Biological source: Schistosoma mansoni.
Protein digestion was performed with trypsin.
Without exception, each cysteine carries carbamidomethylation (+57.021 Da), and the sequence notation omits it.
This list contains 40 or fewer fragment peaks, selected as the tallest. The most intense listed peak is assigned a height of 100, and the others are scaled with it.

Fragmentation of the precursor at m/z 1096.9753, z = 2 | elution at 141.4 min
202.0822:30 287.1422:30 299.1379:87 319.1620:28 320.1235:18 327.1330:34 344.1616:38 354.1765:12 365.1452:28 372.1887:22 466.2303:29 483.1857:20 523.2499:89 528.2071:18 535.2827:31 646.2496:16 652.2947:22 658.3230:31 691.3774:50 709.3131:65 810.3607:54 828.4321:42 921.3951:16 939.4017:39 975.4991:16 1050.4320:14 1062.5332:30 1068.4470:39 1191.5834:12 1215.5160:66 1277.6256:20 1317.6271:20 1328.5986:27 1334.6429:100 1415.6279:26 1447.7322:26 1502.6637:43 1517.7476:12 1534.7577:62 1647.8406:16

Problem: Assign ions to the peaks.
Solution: 319.1620 -> y3 +GDK, 466.2303 -> y4 +F, 523.2499 -> y5 +G, 652.2947 -> y6 +E, 709.3131 -> y7 +G, 810.3607 -> y8 +T, 939.4017 -> y9 +E, 1068.4470 -> y10 +E, 1215.5160 -> y11 +F, 1328.5986 -> y12 +L, 1415.6279 -> y13 +S, 1502.6637 -> y14 +S, 327.1330 -> b2 +YY, 528.2071 -> b4 +SN, 921.3951 -> y9-H2O, 1050.4320 -> y10-H2O, 299.1379 -> a2, 202.0822 -> int SN, 320.1235 -> int FGD, 365.1452 -> int YSN

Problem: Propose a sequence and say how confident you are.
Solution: YYSNYSSLFEETGEGFGDK
Estimated confidence: fairly high
Other possibilities: none

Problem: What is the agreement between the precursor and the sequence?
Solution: The calculated m/z is 1096.9684, so the error is +6.3 ppm.

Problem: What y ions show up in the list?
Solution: y3, y4, y5, y6, y7, y8, y9, y10, y11, y12, y13 and y14.

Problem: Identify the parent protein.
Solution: V-type proton ATPase subunit (A0A3Q0KI67), residues 273 to 291.